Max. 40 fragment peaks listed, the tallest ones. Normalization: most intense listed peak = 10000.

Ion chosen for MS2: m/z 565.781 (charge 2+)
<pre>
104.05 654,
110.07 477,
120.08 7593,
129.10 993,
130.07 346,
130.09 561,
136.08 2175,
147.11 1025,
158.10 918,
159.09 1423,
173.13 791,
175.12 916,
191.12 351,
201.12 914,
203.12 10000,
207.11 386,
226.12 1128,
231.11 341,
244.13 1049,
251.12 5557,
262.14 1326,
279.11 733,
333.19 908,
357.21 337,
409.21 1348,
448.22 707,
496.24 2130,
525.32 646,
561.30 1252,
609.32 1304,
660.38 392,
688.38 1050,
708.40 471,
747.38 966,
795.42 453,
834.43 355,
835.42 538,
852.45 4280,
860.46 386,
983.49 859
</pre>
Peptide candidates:
  FMGSVLSFDK (99%)
Formula: C52H79N11O15S
Explained intensity: 57%
Backbone bonds with an ion: 9 of 9
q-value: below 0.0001
Measured neutral mass: 1129.547 Da
Explained peaks:
<pre>
104.05 654 imm(M),
110.07 477 unknown,
120.08 7593 imm(F),
129.10 993 y1-18,
130.07 346 unknown,
130.09 561 y1-17,
136.08 2175 unknown,
147.11 1025 y1,
158.10 918 unknown,
159.09 1423 unknown,
173.13 791 int(LS-28),
175.12 916 unknown,
191.12 351 unknown,
201.12 914 int(LS),
203.12 10000 unknown,
207.11 386 unknown,
226.12 1128 unknown,
231.11 341 unknown,
244.13 1049 y2-18,
251.12 5557 a2,
262.14 1326 y2,
279.11 733 b2,
333.19 908 unknown,
357.21 337 int(GSVL),
409.21 1348 y3,
448.22 707 unknown,
496.24 2130 y4,
525.32 646 unknown,
561.30 1252 unknown,
609.32 1304 y5,
660.38 392 unknown,
688.38 1050 unknown,
708.40 471 y6,
747.38 966 unknown,
795.42 453 y7,
834.43 355 y8-18,
835.42 538 y8-17,
852.45 4280 y8,
860.46 386 unknown,
983.49 859 y9
</pre>

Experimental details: The sample comes from Drosophila melanogaster. Enzymatic digestion was performed using trypsin. Spectra were acquired by HCD fragmentation; the instrument was Q Exactive.